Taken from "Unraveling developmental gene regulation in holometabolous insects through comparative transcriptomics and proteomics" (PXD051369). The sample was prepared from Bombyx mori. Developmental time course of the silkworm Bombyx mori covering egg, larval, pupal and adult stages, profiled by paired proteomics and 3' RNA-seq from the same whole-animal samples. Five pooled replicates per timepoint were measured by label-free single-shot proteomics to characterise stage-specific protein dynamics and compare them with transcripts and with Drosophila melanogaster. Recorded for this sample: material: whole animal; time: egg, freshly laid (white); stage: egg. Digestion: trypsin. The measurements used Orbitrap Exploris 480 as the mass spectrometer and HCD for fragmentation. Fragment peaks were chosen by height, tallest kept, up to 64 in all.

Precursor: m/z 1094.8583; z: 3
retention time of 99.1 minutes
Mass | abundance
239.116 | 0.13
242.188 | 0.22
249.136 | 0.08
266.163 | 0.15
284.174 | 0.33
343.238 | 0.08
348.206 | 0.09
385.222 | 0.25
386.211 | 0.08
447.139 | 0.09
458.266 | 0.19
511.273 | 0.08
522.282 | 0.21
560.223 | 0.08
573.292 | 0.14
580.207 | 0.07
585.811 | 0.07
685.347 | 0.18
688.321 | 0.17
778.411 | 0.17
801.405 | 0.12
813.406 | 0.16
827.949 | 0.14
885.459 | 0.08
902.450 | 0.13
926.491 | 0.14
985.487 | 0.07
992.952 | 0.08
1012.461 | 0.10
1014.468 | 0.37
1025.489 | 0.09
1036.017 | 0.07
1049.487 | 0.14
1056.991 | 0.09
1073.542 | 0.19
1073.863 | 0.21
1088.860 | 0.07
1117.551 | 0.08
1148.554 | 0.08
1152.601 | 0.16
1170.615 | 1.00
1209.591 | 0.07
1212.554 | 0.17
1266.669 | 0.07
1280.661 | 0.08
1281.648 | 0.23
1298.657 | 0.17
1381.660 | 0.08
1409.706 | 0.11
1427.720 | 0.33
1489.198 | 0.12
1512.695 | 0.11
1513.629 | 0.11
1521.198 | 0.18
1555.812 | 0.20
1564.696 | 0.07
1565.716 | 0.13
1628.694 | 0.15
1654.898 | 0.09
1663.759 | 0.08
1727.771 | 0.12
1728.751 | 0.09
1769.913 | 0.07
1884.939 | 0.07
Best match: KITDDDLTM(ox)YWDDVKEQPFLQYHTHK
Match confidence: 99%
Alternatives: nothing close
Modifications: oxidation on M9; Elemental formula: C148H216N36O47S; Theoretical neutral mass: 3281.5339 Da; Mass error: +5.8 ppm; Bond coverage: 22 of 25; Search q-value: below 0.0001; Precursor neutral mass: 3281.553 Da
Annotation: 284.174: y2; 385.222: y3; 522.282: y4; 685.347: y5; 813.406: y6; 926.491: y7; 1170.615: y9; 585.811: y9^2; 1427.720: y11; 1555.812: y12; 778.411: y12^2; 827.949: y13^2; 1769.913: y14; 885.459: y14^2; 1884.939: y15; 1036.017: y16^2; 1117.551: y17^2; 1521.198: y24^2; 1014.468: y24^3; 242.188: b2; 343.238: b3; 458.266: b4; 573.292: b5; 688.321: b6; 801.405: b7; 902.450: b8; 1049.487: b9; 1212.554: b10; 1628.694: b13; 1727.771: b14; 992.952: b16^2; 1056.991: b17^2; 266.163: y2-H2O; 1152.601: y9-H2O; 1280.661: y10-H2O; 1281.648: y10-NH3; 1409.706: y11-H2O; 1489.198: y24-CH4SO^2; 1512.695: y24-NH3^2; 985.487: b9-CH4SO; 1148.554: b10-CH4SO; 1564.696: b13-CH4SO; 1663.759: b14-CH4SO; 1088.860: p-H2O^3; 239.116: internal HT; 447.139: internal TDDD; 580.207: internal YWDD